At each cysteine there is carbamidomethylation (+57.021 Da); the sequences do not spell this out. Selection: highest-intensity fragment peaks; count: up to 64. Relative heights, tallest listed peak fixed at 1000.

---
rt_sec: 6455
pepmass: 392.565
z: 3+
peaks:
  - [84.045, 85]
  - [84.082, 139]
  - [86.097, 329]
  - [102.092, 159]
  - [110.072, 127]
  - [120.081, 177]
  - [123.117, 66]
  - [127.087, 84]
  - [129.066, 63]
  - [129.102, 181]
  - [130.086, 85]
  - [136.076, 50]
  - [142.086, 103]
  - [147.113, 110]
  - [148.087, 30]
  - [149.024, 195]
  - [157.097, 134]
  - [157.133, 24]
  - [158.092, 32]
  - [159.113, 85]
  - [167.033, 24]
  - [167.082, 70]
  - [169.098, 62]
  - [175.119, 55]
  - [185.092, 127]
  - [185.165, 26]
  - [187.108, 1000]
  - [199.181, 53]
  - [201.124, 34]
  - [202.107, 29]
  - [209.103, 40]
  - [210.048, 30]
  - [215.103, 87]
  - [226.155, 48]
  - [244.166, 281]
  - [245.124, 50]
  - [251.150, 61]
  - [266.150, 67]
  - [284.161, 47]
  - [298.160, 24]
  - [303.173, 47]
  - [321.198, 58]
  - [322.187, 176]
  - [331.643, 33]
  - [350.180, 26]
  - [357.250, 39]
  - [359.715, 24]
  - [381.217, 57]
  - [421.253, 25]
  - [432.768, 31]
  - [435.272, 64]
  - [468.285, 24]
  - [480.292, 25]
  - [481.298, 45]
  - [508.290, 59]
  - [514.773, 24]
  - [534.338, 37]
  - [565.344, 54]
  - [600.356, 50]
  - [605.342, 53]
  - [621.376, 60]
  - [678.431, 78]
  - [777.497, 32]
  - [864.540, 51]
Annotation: 147.113 = y1+ +K; 244.166 = y2+ +P; 357.250 = y3+ +L; 565.344 = y5+ +AH; 678.431 = y6+ +I; 777.497 = y7+ +V; 864.540 = y8+ +S; 432.768 = y8++; 481.298 = y9++ +P; 321.198 = y9+++; 215.103 = b2+ +DV; 129.102 = y1-H2O+; 130.086 = y1-NH3+; 226.155 = y2-H2O+; 187.108 = a2+; 284.161 = a3+; 157.097 = int PS-CO; 167.082 = int PS-H2O; 185.092 = int PS; 209.103 = int AH; 251.150 = int HL; 322.187 = int IAH; 421.253 = int VIAH; 435.272 = int IAHL; 468.285 = int PSVIA; 605.342 = int PSVIAH; 84.082 = K-NH3 immonium; 86.097 = L/I immonium; 110.072 = H immonium
Assignment: DVPSVIAHLPK
Confidence: 99%
Modifications: none | Molecular formula: C54H90N14O15 | Calculated monoisotopic mass: 1174.6710 Da | Intensity explained: 64% | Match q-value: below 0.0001 | Organism: Caenorhabditis elegans | Stretches of unproven order: D1-V2, A7-H8

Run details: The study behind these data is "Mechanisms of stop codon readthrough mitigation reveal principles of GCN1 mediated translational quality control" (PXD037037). The study's record names Caenorhabditis elegans and Homo sapiens. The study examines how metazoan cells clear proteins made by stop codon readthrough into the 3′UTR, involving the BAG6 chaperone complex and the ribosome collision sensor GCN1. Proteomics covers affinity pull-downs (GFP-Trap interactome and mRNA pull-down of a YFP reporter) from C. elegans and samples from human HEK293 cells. Proteins were cut into peptides with trypsin. Precursors were fragmented using HCD; instrument: Q Exactive HF.